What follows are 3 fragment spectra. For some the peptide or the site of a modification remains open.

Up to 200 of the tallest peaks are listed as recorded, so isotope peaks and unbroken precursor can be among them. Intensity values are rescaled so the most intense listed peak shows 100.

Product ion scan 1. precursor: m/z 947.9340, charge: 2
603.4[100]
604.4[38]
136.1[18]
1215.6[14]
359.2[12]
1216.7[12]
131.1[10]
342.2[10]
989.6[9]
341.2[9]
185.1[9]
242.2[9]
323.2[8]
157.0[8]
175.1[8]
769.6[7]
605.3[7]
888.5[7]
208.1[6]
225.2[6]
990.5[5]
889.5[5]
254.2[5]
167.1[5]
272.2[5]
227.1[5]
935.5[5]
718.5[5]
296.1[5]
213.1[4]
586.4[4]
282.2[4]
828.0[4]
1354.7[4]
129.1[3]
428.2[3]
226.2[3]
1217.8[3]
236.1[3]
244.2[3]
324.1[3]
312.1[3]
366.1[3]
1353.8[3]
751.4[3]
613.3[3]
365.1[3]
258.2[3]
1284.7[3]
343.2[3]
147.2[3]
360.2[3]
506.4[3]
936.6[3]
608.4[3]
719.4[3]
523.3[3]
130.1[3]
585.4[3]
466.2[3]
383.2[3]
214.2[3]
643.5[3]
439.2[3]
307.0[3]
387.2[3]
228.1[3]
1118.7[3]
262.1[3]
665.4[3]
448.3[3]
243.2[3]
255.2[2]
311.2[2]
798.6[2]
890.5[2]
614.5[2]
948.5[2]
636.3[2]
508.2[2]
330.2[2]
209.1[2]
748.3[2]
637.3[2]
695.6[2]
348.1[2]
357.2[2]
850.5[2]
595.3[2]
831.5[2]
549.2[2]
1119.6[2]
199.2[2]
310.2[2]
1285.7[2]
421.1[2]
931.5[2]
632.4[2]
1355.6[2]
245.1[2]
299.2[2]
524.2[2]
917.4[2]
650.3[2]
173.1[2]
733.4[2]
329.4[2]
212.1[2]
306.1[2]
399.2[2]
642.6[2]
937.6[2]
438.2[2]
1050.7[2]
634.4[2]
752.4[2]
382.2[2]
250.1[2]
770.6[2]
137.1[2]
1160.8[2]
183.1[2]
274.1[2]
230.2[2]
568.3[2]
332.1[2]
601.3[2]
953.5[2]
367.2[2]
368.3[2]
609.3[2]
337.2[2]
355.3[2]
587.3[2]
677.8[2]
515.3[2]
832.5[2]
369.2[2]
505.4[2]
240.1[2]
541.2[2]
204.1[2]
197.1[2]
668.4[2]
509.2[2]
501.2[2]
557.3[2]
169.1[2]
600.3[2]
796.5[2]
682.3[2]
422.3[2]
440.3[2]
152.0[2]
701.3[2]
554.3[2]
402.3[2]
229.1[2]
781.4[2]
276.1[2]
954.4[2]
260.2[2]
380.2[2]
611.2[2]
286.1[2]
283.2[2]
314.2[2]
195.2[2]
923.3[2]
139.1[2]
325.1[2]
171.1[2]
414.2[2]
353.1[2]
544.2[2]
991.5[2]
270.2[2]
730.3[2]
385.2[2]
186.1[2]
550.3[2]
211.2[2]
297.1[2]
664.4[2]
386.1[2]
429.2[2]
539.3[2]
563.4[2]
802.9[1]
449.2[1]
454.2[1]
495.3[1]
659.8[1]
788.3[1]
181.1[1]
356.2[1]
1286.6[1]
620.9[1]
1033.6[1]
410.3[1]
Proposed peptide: LQPSSS[Phospho]PETGLDPFPSR
P(correct): 50%
Other possibilities: LQPS[Phospho]SSPETGLDPFPSR (30%); LQPSS[Phospho]SPETGLDPFPSR (15%)
Taxon: Mus musculus
What each peak is (best match):
175.1,y1
359.2,y3
506.4,y4
603.4,y5
718.5,y6
831.5,y7
888.5,y8
989.6,y9
1118.7,y10
1215.6,y11
242.2,b2
157.0,y1-H2O
244.2,y2-H2O
341.2,y3-H2O
342.2,y3-NH3
585.4,y5-H2O
225.2,b2-NH3
311.2,a3
360.2,y3 13C
604.4,y5 13C
719.4,y6 13C
990.5,y9 13C
1119.6,y10 13C
1216.7,y11 13C

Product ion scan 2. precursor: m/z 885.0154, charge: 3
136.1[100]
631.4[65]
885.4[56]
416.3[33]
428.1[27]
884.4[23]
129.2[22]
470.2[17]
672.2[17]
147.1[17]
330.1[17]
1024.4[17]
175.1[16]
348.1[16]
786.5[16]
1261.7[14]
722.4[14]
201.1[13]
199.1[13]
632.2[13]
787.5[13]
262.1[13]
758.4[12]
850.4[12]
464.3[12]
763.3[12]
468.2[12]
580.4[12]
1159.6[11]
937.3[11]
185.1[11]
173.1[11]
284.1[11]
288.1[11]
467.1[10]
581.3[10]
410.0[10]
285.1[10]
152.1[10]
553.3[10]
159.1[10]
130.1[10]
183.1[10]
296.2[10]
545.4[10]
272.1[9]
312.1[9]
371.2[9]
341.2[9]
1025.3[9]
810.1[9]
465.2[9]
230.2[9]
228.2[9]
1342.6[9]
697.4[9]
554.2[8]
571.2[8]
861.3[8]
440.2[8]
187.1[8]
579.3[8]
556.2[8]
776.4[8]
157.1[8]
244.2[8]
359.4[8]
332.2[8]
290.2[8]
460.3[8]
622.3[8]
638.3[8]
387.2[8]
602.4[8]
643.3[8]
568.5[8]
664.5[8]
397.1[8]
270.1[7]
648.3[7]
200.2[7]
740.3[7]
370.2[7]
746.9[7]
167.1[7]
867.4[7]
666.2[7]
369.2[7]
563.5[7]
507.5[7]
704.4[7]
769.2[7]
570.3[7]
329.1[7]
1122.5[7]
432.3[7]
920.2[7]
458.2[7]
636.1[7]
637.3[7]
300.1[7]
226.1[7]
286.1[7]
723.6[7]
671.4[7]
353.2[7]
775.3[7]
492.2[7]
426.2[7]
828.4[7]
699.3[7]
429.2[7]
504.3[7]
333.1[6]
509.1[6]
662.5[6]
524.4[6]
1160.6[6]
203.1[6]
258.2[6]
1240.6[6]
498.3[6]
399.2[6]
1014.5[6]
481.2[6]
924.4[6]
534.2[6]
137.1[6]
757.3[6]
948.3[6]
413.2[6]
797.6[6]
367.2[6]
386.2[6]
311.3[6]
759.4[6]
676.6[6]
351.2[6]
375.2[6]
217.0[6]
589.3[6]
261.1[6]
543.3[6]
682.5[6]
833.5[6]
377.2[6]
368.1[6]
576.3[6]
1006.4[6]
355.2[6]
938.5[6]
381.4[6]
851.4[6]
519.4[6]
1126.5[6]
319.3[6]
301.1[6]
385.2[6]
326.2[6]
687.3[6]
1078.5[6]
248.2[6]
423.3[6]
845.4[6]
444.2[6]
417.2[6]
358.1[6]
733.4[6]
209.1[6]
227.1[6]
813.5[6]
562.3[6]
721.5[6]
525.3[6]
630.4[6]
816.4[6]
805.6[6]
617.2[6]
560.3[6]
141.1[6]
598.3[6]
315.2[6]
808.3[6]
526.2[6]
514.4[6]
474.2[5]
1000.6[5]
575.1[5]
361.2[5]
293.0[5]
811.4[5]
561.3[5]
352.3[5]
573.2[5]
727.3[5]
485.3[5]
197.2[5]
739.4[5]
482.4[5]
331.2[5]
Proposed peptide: unidentified

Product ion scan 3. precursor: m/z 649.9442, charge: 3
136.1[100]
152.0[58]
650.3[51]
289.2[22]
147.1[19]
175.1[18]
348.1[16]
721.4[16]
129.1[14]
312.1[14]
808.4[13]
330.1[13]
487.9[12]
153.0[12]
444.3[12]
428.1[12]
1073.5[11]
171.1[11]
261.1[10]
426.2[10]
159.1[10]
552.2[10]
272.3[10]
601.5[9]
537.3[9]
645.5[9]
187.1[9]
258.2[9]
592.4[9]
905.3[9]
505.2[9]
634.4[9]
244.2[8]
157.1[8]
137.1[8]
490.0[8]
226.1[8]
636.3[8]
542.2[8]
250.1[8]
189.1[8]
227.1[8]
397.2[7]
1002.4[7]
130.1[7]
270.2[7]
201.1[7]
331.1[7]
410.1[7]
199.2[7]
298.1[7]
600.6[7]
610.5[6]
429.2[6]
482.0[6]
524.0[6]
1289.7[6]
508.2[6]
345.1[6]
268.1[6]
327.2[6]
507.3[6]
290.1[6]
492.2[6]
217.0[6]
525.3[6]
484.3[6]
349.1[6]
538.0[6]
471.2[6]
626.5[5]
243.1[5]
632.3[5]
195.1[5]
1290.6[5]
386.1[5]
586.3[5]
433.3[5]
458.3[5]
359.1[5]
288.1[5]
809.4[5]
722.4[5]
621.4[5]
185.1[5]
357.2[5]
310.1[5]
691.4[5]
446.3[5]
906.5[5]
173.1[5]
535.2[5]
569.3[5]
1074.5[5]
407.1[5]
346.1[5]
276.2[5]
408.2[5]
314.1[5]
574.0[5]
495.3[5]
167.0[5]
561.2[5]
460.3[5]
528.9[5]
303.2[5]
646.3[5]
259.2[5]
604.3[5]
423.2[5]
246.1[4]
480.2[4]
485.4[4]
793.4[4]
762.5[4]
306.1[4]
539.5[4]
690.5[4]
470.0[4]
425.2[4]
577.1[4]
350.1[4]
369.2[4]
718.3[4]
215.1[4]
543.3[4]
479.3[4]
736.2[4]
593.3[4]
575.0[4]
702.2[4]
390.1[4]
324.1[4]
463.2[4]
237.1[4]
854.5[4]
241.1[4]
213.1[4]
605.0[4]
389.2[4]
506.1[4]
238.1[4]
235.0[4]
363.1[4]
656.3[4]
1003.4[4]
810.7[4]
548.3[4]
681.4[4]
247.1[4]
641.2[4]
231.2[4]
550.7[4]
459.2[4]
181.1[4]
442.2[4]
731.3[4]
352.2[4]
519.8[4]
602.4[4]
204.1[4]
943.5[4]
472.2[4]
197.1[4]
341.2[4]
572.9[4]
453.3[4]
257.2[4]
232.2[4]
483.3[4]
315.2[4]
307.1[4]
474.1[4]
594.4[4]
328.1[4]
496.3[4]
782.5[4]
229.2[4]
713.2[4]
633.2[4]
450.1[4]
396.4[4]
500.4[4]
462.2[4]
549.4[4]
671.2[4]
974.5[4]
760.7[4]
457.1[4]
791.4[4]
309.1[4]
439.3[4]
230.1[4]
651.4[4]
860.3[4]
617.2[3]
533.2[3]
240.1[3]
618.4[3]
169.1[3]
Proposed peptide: SSTSVVSEVS[Phospho]PSSETDNR
P(correct): 85%
Other possibilities: SS[Phospho]TSVVSEVSPSSETDNR (5%)
Mods: phosphorylation on S10
Theoretical neutral mass: 1946.8106 Da
Precursor error: +0.1 ppm
Share of listed intensity explained: 15%
Taxon: Mus musculus
What each peak is (best match):
289.2,y2
505.2,y4
634.4,y5
721.4,y6
808.4,y7
905.3,y8
276.2,b3
462.2,b5
974.5,y9-H3PO4
487.9,y9-H3PO4++
1073.5,y10-H3PO4
645.5,y12-H3PO4++
258.2,b3-H2O
444.3,b5-H2O
147.1,a2
157.1,b2-H2O or y1-H2O
175.1,y1 or b2
506.1,y4 13C
809.4,y7 13C
906.5,y8 13C
1074.5,y10-H3PO4 13C

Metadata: Taxonomy: Mus musculus. Run on Orbitrap Fusion Lumos. Fragments were measured at unit resolution, so match them within 0.5 m/z.